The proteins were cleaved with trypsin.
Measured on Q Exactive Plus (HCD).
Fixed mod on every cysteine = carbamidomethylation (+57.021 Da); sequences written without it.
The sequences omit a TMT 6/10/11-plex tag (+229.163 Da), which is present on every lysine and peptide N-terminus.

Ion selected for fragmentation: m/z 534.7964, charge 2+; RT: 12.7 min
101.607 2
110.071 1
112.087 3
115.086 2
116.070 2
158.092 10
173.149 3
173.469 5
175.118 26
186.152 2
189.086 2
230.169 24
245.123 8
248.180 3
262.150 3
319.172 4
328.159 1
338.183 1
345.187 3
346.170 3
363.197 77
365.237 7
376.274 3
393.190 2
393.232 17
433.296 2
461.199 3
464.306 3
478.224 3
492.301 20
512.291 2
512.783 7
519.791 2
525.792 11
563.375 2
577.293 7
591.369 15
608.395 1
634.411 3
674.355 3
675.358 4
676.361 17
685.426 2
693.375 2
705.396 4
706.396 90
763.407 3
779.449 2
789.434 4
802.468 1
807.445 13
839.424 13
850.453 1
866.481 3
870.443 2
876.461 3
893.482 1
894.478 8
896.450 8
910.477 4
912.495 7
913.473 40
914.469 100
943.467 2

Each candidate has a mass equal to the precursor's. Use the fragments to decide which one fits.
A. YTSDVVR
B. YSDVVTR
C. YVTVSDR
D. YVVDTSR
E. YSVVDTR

D, YVVDTSR. Matched b and y fragment ions: 4 for A, 4 for B, 7 for C, 12 for D and 4 for E.

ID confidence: 99%
Ion assignments: b4 at 706.396; y3 at 363.197; y1 at 175.118; whole tag at 230.169; b2 at 492.301; y6 at 676.361; b1 at 393.232; b3 at 591.369; b5 at 807.445; p-H2O 2+ at 525.792; y1-NH3 at 158.092; b6 at 894.478; y2-NH3 at 245.123; a1 at 365.237; y5 at 577.293; b5-H2O at 789.434; a2 at 464.306; y3-H2O at 345.187; y2 at 262.150; a6 at 866.481; immonium R-NH3 at 112.087; y3-NH3 at 346.170; y4 at 478.224; b6-H2O at 876.461; y4-NH3 at 461.199; internal-TS at 189.086; a3 at 563.375; a5 at 779.449